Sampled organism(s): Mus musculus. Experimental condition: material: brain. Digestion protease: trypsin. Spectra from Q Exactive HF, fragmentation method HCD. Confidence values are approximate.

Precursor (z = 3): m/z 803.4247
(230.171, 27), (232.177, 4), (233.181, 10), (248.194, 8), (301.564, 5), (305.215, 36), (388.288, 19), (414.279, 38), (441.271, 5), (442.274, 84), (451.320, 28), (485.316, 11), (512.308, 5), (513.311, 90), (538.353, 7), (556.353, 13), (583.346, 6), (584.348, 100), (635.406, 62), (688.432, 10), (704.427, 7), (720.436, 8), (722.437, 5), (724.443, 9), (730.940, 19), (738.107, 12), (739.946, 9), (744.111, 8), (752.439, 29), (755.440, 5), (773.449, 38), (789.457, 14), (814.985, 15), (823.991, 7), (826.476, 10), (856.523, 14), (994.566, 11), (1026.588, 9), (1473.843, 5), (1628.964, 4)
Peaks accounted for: 451.32 (y1 +K(+304.21)) | 538.35 (y2 +S) | 635.41 (y3 +P) | 442.27 (b1 +(+304.21)-H) | 513.31 (b2 +A) | 584.35 (b3 +A) | 752.44 (b5 +PA) | 720.44 (b9++) | 704.43 (y4-H3PO4) | 414.28 (a1) | 485.32 (a2) | 556.35 (a3) | 724.44 (a5) | 688.43 (PSAK(+304.21) internal) | 856.52 (PAPSAK(+304.21) internal) | 305.22 (tag ion)
Candidate sequences:
  (+304.21)-HAAPAPSAK(+304.21)S(+79.97)S(+79.97)PSK(+304.21), probability 0.75
  (+304.21)-HAAPAPS(+79.97)AK(+304.21)S(+79.97)SPSK(+304.21), probability 0.15
  (+304.21)-HAAPAPS(+79.97)AK(+304.21)SS(+79.97)PSK(+304.21), probability 0.05
The site of the modification is ambiguous.
Protein match: Dihydropyrimidinase-related protein 1 (Crmp1, P97427) | Organism: Mus musculus | Neutral mass: 2407.252 Da